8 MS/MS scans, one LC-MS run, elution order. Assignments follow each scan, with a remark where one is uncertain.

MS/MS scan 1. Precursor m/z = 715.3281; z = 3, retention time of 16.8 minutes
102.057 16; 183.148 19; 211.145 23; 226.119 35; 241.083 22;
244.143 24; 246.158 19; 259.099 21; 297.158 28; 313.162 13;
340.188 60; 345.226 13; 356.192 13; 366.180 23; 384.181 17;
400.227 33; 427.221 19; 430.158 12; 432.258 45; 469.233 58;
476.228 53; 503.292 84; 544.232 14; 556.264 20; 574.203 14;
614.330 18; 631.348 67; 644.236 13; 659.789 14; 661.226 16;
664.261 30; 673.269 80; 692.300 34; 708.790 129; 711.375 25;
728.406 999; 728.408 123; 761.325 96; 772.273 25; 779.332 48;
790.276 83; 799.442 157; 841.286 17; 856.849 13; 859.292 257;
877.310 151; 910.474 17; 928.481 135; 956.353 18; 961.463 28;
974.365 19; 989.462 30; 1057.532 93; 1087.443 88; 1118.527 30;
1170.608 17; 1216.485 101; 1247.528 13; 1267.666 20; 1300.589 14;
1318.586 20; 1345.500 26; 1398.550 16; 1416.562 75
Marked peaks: 246.158 [y2], 345.226 [y3], 432.258 [y4], 503.292 [y5], 631.348 [y6], 728.406 [y7], 799.442 [y8], 400.227 [y8²⁺], 928.481 [y9], 1057.532 [y10], 1170.608 [y11], 1267.666 [y12], 244.143 [b2], 574.203 [b4], 661.226 [b5], 790.276 [b6], 877.310 [b7], 974.365 [b8], 1087.443 [b9], 544.232 [b9²⁺], 1216.485 [b10], 673.269 [b11²⁺], 1416.562 [b12], 708.790 [b12²⁺], 856.849 [b15²⁺], 614.330 [y6-NH3], 711.375 [y7-NH3], 356.192 [y7-NH3²⁺], 910.474 [y9-H2O], 313.162 [b3-H3PO4], 476.228 [b4-H3PO4], 692.300 [b6-H3PO4], 772.273 [b6-H2O], 779.332 [b7-H3PO4], 859.292 [b7-H2O], 430.158 [b7-H2O²⁺], 956.353 [b8-H2O], 989.462 [b9-H3PO4], 1118.527 [b10-H3PO4], 664.261 [b11-H2O²⁺], 1318.586 [b12-H3PO4], 1398.550 [b12-H2O], 659.789 [b12-H3PO4²⁺], 183.148 [internal PL-CO], 211.145 [internal PL], 226.119 [internal PQ], 297.158 [internal APQ], 340.188 [internal PLE], 427.221 [internal ESPL], 469.233 [internal PLEE]
Candidate peptides: {"RSS(+79.97)YSESPLEEAPQASVAR": "favoured, 75%", "RS(+79.97)SYSESPLEEAPQASVAR": "outside chance, 20%"}
Positional isomers that this scan does not fully resolve.
Measured neutral mass: 2142.962 Da

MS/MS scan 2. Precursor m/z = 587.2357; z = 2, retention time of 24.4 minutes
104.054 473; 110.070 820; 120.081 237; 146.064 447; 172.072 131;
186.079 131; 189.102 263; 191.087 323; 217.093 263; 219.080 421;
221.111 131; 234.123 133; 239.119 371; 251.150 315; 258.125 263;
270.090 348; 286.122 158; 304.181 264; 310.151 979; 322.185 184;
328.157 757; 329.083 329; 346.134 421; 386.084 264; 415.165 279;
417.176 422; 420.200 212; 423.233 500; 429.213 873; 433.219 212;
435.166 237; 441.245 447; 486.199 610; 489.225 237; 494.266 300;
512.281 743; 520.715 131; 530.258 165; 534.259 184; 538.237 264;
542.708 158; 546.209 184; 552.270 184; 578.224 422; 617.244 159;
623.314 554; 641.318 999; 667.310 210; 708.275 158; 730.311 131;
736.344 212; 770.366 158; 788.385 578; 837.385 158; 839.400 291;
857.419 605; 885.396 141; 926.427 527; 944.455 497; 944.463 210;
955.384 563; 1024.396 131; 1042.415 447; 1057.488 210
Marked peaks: 955.384 [y7], 1042.415 [y8], 219.080 [b2], 623.314 [y5-H3PO4], 857.419 [y7-H3PO4], 429.213 [y7-H3PO4²⁺], 944.455 [y8-H3PO4], 1024.396 [y8-H2O], 435.166 [b4-H2O], 191.087 [a2], 578.224 [parent-H2O²⁺], 104.054 [imm(M)], 120.081 [imm(F)]
Candidate peptides: {"MSSFT(+79.97)LS(+79.97)LK": "probable, 90%"}
Measured neutral mass: 1172.457 Da

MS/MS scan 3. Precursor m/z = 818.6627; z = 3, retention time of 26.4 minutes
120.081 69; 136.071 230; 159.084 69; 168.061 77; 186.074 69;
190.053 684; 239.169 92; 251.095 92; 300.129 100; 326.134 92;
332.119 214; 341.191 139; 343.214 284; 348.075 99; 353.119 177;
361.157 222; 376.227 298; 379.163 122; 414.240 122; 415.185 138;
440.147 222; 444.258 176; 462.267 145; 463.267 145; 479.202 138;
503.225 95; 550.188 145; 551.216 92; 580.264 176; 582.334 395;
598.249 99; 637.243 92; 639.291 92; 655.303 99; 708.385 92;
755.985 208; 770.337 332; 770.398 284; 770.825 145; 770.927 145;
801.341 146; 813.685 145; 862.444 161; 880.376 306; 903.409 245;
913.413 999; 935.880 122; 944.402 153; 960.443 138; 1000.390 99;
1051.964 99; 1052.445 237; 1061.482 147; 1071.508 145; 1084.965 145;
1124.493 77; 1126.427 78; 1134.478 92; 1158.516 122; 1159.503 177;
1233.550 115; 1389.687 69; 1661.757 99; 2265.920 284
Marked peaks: 341.191 [y3], 913.413 [y8], 1071.508 [y10], 1158.516 [y11], 190.053 [b1], 353.119 [b2], 440.147 [b3], 550.188 [b4-H2O], 379.163 [internal YSQ], 120.081 [imm(F)]
Candidate peptides: {"(+42.01)-M(+15.99)YSQQGTGAS(+79.97)FSSAPDSIC(+57.02)HGK": "favoured, 65%", "(+42.01)-M(+15.99)YSQQGT(+79.97)GASFSSAPDSIC(+57.02)HGK": "outside chance, 20%"}
Positional isomers that this scan does not fully resolve.
Measured neutral mass: 2452.966 Da

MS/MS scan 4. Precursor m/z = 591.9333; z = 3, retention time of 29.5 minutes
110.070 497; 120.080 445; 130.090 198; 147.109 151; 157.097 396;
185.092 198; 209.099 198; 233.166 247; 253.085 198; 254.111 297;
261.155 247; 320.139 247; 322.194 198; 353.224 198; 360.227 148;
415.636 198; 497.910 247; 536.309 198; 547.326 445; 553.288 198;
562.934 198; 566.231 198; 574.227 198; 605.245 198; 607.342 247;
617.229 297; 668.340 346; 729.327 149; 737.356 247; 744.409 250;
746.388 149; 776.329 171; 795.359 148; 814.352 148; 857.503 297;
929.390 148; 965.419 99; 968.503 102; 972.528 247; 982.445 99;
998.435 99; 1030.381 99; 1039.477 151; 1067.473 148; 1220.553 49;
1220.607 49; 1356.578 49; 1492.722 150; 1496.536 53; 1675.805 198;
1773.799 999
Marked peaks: 536.309 [y4], 607.342 [y5], 744.409 [y6], 857.503 [y7], 972.528 [y8], 668.340 [y11²⁺], 795.359 [y13²⁺], 185.092 [b2], 1030.381 [b9], 814.352 [b14²⁺], 1220.607 [y10-H2O], 254.111 [b3-H2O], 157.097 [a2], 1773.799 [parent], 110.070 [imm(H)], 120.080 [imm(F)]
Candidate peptides: {"SPSS(+79.97)PEHDLHAEFLK": "uncertain, 60%", "SPS(+79.97)SPEHDLHAEFLK": "outside chance, 35%"}
Positional isomers that this scan does not fully resolve.
Measured neutral mass: 1772.778 Da

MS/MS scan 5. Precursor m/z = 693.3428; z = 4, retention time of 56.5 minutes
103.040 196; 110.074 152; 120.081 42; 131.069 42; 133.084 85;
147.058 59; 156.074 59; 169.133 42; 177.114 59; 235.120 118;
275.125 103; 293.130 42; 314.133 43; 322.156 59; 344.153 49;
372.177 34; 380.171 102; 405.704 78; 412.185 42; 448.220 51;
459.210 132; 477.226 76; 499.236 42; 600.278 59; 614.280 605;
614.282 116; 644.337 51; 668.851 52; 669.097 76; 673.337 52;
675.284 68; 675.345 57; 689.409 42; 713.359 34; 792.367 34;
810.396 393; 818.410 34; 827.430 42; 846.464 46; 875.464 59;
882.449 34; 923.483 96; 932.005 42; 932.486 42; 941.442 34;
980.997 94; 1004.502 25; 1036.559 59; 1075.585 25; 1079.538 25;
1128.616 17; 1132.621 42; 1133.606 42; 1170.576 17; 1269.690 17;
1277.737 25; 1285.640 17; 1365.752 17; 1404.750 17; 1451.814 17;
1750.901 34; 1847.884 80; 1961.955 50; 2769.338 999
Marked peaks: 156.074 [y1], 293.130 [y2], 380.171 [y3], 614.280 [y5], 713.359 [y6], 810.396 [y7], 405.704 [y7²⁺], 923.483 [y8], 1285.640 [y11], 1847.884 [b17], 980.997 [b18²⁺], 275.125 [y2-H2O], 412.185 [b4-H3PO4], 827.430 [b8-H3PO4], 875.464 [b17-H3PO4²⁺], 932.005 [b18-H3PO4²⁺], 668.851 [parent-H3PO4⁴⁺], 459.210 [internal PHSH], 110.074 [imm(H)], 120.081 [imm(F)], 669.097 [parent-H3PO4⁴⁺ M+1]
Candidate peptides: {"VDS(+79.97)QSSLKPVGHGITFNLPVPHSHH": "uncertain, 50%", "VDSQSS(+79.97)LKPVGHGITFNLPVPHSHH": "outside chance, 20%", "VDSQS(+79.97)SLKPVGHGITFNLPVPHSHH": "outside chance, 15%"}
Positional isomers that this scan does not fully resolve.
Measured neutral mass: 2769.342 Da

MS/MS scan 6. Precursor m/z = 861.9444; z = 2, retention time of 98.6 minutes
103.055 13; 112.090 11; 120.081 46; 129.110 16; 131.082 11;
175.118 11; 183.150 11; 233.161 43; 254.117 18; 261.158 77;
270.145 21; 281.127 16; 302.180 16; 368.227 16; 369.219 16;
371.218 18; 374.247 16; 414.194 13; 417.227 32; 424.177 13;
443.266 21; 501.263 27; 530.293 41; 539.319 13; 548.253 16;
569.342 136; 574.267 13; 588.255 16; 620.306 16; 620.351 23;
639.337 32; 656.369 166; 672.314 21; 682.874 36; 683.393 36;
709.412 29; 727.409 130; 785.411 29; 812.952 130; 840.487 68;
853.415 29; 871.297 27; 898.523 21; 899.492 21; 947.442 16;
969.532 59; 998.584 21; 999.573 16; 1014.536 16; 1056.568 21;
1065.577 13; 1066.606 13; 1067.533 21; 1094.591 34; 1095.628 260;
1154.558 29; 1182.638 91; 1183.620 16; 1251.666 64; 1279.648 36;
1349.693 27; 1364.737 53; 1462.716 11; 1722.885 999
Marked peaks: 175.118 [y1], 569.342 [y5], 656.369 [y6], 727.409 [y7], 840.487 [y8], 1095.628 [y11], 1182.638 [y12], 1462.716 [y14], 261.158 [b2], 374.247 [b3], 1067.533 [b10], 1154.558 [b11], 368.227 [y3-NH3], 639.337 [y6-NH3], 709.412 [y7-H2O], 1251.666 [y13-H3PO4], 1364.737 [y14-H3PO4], 682.874 [y14-H3PO4²⁺], 443.266 [b4-H3PO4], 530.293 [b5-H3PO4], 785.411 [b8-H3PO4], 969.532 [b10-H3PO4], 1056.568 [b11-H3PO4], 233.161 [a2], 812.952 [parent-H3PO4²⁺], 853.415 [parent-NH3²⁺], 1722.885 [parent], 120.081 [imm(F)]
Candidate peptides: {"IFLS(+79.97)SPSALASPSPLR": "probable, 90%", "IFLSS(+79.97)PSALASPSPLR": "outside chance, 10%"}
Positional isomers that this scan does not fully resolve.
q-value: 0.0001 | Measured neutral mass: 1721.874 Da

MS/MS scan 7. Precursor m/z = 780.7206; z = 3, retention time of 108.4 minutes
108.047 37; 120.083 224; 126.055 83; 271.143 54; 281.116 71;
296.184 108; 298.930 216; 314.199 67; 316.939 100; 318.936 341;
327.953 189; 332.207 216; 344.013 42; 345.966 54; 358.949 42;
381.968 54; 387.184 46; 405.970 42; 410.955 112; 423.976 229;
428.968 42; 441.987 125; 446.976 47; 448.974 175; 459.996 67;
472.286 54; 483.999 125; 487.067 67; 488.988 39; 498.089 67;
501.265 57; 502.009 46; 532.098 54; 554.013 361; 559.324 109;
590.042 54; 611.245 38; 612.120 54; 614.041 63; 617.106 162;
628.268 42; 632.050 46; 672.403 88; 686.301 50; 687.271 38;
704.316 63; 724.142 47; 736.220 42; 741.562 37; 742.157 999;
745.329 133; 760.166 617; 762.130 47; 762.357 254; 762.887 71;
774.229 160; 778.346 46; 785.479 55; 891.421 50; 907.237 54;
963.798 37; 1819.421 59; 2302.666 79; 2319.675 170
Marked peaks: 472.286 [y4], 559.324 [y5], 672.403 [y6], 785.479 [y7], 778.346 [b13²⁺], 891.421 [b15²⁺], 762.357 [b6-NH3]
Candidate peptides: {"QLET(+79.97)VKSSEC(+57.02)LEALLSPSIR": "outside chance, 20%", "QLETVKSS(+79.97)EC(+57.02)LEALLSPSIR": "outside chance, 20%", "QLETVKS(+79.97)SEC(+57.02)LEALLSPSIR": "outside chance, 20%"}
Positional isomers that this scan does not fully resolve.
Measured neutral mass: 2339.140 Da

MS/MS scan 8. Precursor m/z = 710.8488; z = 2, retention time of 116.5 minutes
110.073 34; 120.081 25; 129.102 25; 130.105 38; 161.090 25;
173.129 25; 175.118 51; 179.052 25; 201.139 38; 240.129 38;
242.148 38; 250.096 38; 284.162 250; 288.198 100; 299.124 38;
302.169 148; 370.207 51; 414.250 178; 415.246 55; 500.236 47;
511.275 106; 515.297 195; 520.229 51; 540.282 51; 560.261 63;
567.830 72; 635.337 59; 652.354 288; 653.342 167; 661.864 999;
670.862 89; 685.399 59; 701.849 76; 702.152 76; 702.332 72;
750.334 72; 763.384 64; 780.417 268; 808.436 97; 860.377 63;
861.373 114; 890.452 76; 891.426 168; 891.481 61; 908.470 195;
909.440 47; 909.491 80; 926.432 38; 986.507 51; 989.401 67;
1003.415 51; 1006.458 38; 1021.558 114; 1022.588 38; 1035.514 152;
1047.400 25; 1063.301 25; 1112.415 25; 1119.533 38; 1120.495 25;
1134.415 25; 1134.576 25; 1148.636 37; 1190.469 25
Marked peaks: 175.118 [y1], 288.198 [y2], 750.334 [y6], 1006.458 [y8], 1119.533 [y9], 560.261 [y9²⁺], 302.169 [b3], 808.436 [b7], 909.491 [b8], 414.250 [y4-H3PO4], 515.297 [y5-H3PO4], 652.354 [y6-H3PO4], 780.417 [y7-H3PO4], 860.377 [y7-H2O], 861.373 [y7-NH3], 908.470 [y8-H3PO4], 989.401 [y8-NH3], 1021.558 [y9-H3PO4], 511.275 [y9-H3PO4²⁺], 567.830 [y10-H3PO4²⁺], 284.162 [b3-H2O], 891.481 [b8-H2O], 1035.514 [b10-H3PO4], 161.090 [a2], 661.864 [parent-H3PO4²⁺], 701.849 [parent-H2O²⁺], 702.332 [parent-NH3²⁺], 242.148 [internal LQ], 370.207 [internal LQQ], 110.073 [imm(H)]
Candidate peptides: {"TSILQQHTGS(+79.97)LR": "probable, 95%"}
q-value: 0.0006 | Measured neutral mass: 1419.683 Da

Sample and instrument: Proteins were proteolysed with trypsin. The experiment used TripleTOF 5600 as its mass spectrometer.